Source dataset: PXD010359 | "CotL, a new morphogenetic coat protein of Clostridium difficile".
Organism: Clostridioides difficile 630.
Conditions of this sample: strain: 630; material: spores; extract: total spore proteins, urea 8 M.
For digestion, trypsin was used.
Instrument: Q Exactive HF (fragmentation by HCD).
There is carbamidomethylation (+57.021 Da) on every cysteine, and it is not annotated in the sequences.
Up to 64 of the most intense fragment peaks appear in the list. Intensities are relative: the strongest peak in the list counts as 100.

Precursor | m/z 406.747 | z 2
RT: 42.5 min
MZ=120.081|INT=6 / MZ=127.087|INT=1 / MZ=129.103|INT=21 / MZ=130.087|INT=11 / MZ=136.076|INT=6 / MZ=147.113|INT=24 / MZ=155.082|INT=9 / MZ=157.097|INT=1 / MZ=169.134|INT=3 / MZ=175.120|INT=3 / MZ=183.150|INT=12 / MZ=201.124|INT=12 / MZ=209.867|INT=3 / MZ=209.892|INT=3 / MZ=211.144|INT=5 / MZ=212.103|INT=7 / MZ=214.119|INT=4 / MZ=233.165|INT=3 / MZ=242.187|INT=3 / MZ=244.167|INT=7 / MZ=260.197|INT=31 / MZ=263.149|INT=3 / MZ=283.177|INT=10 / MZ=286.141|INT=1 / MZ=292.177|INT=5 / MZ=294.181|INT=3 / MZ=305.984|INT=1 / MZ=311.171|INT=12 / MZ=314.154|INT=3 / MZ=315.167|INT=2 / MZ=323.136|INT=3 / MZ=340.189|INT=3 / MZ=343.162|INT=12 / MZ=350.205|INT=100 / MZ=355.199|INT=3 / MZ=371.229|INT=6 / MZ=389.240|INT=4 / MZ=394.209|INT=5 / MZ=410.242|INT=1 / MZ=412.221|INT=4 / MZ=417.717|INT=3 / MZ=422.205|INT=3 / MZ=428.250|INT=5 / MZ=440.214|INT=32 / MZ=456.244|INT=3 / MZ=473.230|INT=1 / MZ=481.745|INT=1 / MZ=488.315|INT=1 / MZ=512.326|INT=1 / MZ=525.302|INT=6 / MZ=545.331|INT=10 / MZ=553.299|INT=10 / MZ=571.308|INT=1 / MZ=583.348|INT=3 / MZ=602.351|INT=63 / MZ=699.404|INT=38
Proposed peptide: LPGGVEIK
Match probability: 99%
Modified residues: none; Chemical formula: C37H65N9O11; Share of listed intensity explained: 79%; Cleavages seen: 6 of 7; Protein's organism: Clostridioides difficile; Measured neutral mass: 811.479 Da; Order not fixed by the main ion series: G4-V5
Fragment matches: 127.087 PG-CO internal | 129.103 y1-H2O | 130.087 y1-NH3 | 147.113 y1 | 155.082 PG internal | 157.097 GV internal | 183.150 a2 | 211.144 b2 | 212.103 PGG internal | 214.119 GGV internal | 242.187 y2-H2O | 260.197 y2 | 286.141 GVE internal | 311.171 PGGV internal | 343.162 GGVE internal | 350.205 y7++ | 371.229 y3-H2O | 389.240 y3 | 440.214 PGGVE internal | 525.302 a6 | 545.331 y5 | 553.299 b6 | 602.351 y6 | 699.404 y7